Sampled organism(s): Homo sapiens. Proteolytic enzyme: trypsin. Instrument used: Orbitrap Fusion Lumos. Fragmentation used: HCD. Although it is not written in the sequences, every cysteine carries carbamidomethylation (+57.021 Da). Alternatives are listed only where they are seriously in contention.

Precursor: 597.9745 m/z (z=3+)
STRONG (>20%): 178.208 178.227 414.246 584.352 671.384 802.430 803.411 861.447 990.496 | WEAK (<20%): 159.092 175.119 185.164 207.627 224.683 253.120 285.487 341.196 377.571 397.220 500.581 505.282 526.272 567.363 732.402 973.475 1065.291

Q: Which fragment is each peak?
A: 414.25 y4; 671.38 y7; 584.35 y6; 802.43 y8; 990.50 b7; 861.45 b6; 732.40 b5; 175.12 y1; 207.63 y4^2+; 397.22 y4-NH3; 505.28 b3

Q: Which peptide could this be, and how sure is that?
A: K[+114.0429]YVLNEEMSGLPAAR
Confidence in the match: very strong
Lower-ranked matches: nothing close

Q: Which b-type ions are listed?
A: b3, b5, b6 and b7.

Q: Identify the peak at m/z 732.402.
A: m/z 732.402 is identified as b5, representing the first 5 residues (KYVLN), charge 1+.